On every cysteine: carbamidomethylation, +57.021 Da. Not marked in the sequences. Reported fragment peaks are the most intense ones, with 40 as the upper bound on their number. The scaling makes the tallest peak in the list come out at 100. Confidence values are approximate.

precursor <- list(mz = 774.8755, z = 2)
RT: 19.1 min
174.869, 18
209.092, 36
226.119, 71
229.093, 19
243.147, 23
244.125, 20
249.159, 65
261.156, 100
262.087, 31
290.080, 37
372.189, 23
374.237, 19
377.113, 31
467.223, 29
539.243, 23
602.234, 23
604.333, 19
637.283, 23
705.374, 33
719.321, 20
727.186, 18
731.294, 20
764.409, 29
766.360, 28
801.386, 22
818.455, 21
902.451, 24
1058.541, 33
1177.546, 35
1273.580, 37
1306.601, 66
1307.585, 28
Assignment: NKEDDEITTEINK
Estimated probability: 99%
Modifications: none
Chemical formula: C63H105N17O28
Error: +3.2 ppm
Explained intensity: 49%
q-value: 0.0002
Observed mass: 1547.736 Da
Residues whose order the peaks leave open: N1-K2, T9-E10, N12-K13
Matched peaks:
261.156  y2
226.119  b2-NH3
1306.601  y11
1177.546  y10
705.374  y6
766.360  precursor-NH3++
602.234  b5
372.189  b3
243.147  b2
818.455  y7
731.294  b6
244.125  y2-NH3
604.333  y5
374.237  y3

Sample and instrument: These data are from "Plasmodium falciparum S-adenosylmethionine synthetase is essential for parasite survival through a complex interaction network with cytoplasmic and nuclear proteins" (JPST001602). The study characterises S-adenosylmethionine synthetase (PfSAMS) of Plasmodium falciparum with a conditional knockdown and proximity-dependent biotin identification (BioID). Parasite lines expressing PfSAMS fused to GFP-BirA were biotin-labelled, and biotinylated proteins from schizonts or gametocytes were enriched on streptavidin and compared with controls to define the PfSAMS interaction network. Recorded for this sample: organism: Plasmodium falciparum; strain: NF54; extract: streptavidin pull-down of biotinylated proteins; method: nanoLC-MS/MS Orbitrap Exploris 480 DDA positive mode. Digestion protease: trypsin. Fragmentation | HCD.